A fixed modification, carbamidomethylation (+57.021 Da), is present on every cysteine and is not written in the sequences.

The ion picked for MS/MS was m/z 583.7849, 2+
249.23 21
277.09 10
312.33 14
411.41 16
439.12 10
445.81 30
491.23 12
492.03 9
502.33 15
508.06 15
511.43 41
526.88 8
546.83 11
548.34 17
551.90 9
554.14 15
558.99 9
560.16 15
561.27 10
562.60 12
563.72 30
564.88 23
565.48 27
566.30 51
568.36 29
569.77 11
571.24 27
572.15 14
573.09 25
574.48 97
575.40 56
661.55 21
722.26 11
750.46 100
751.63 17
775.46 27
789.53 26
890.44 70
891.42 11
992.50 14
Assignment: YLDNSYVHR
Match probability: 99%
Modified residues: none | Elemental formula: C52H75N15O16 | Calculated monoisotopic mass: 1165.5516 Da | Precursor mass error: +3.1 ppm | Protein: Phosphatidylinositol 4-kinase PIK1 (PIK1, P39104) | Location: 292-300 | Organism: Saccharomyces cerevisiae | Neutral mass: 1165.555 Da | Order not shown by the fragments: none
Peak annotations: y2 at 312.33; y3 at 411.41; y4 at 574.48; y5 at 661.55; y6 at 775.46; y7 at 890.44; y7++ at 445.81; y8++ at 502.33; b2 at 277.09; b8 at 992.50; a2 at 249.23; y7 isotope at 891.42

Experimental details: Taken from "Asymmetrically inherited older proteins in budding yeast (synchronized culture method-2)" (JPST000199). Derived from Saccharomyces cerevisiae. Sample conditions: run type: fraction series; material: mother cells; time: one synchronized cell cycle from virgin G1 cells; fraction: 15. Enzymatic digestion was performed using trypsin. The spectra were recorded on LTQ Orbitrap. Expect fragment mass errors of up to 0.5 m/z.